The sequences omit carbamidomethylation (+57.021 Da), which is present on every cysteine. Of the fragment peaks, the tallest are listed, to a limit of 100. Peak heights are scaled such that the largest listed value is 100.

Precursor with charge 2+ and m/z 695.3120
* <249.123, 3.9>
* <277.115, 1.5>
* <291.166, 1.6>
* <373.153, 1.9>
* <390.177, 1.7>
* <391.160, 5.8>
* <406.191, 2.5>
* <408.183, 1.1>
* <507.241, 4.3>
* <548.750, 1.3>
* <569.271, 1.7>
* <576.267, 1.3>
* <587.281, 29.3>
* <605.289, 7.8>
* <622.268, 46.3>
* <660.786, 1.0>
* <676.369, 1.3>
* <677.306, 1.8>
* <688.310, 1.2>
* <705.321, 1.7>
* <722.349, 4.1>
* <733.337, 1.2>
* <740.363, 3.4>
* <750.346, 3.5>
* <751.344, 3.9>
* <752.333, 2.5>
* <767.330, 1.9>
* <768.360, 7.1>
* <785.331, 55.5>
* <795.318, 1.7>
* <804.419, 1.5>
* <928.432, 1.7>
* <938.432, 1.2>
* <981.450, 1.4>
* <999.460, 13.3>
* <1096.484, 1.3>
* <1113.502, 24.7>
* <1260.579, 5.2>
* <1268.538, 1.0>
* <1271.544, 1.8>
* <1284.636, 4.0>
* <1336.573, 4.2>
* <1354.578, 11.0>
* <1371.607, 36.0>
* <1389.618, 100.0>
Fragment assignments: 291.166 = y(3) +GSK, 406.191 = y(4) +D, 507.241 = y(5) +T, 622.268 = y(6) +D, 785.331 = y(7) +Y, 999.460 = y(8) +K(+86.04), 1113.502 = y(9) +N, 1260.579 = y(10) +F, 277.115 = b(2) +EF, 391.160 = b(3) +N, 605.289 = b(4) +K(+86.04), 768.360 = b(5) +Y, 767.330 = y(7)-H2O, 981.450 = y(8)-H2O, 1096.484 = y(9)-NH3, 548.750 = y(9)-NH3 2+, 373.153 = b(3)-H2O, 587.281 = b(4)-H2O, 750.346 = b(5)-H2O, 249.123 = a(2), 740.363 = a(5), 1389.618 = p
Proposed peptides:
* EFNK(+86.04)YDTDGSK 0.90
Modifications: hydroxyisobutyrylation on K4; Chemical formula: C60H88N14O24; Calculated mass: 1388.6096 Da; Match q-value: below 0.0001; Source protein: Actin-related protein 3 (Actr3, Q99JY9); Position in protein: 241-251; Protein's organism: Mus musculus

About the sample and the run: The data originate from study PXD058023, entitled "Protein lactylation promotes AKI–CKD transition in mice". The sample comes from Mus musculus. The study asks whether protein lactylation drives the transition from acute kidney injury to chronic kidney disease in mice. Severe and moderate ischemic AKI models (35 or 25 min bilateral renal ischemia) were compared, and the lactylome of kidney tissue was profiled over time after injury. Recorded for this sample: material: kidney. The enzyme used for digestion was trypsin. Mass spectrometer: timsTOF Pro. Where isotope peaks gave a fragment's charge, it was converted to its singly charged m/z.